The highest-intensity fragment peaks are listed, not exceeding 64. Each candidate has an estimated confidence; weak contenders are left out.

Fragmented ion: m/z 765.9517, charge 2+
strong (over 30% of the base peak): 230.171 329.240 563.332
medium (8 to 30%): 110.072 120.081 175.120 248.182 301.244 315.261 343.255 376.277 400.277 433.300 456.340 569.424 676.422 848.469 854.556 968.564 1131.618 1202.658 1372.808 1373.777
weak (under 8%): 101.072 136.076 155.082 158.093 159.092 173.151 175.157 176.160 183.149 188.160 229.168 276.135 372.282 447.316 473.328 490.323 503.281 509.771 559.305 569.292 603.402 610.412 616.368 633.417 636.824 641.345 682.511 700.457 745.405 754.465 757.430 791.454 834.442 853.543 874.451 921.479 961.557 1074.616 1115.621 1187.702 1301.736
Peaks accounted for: 101.072 (Imm-Q), 120.081 (Imm-F), 158.093 (y1-17), 175.120 (y1), 230.171 (whole tag), 301.244 (a1), 329.240 (b1), 372.282 (a2), 400.277 (b2), 563.332 (y4), 569.292 (internal PLSGVD), 610.412 (b4), 754.465 (b6), 757.430 (p-17^2), 834.442 (y7), 853.543 (b7), 921.479 (y8), 968.564 (b8), 1115.621 (b9), 1131.618 (y10), 1202.658 (y11)
Best match: [+229.1629]-VAPLSGVDFQLR
Confidence in the match: 99%
Elemental formula: C67[13C]4H116N17[15N]O19
Calculated mass: 1529.8769 Da
Precursor mass error: +7.8 ppm
Intensity explained: 51%
Bond coverage: 9 of 11
Protein: Alpha-1B-glycoprotein (A1BG, P04217)
Residues: 233-244
Taxon: Homo sapiens
Precursor neutral mass: 1529.889 Da
Peptide ends: one end was not made by the enzyme
Residues whose order the peaks leave open: P3-L4, Q10-L11

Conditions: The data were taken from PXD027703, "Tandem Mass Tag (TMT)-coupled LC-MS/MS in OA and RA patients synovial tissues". In terms of species, the sample is from Homo sapiens. Experimental condition: run type: fraction series; material: synovial tissue; mixed groups: rheumatoid arthritis pools and osteoarthritis pools; extract: high pH reversed-phase peptide fraction. For digestion, trypsin was used. Which instrument and fragmentation? Q Exactive and HCD.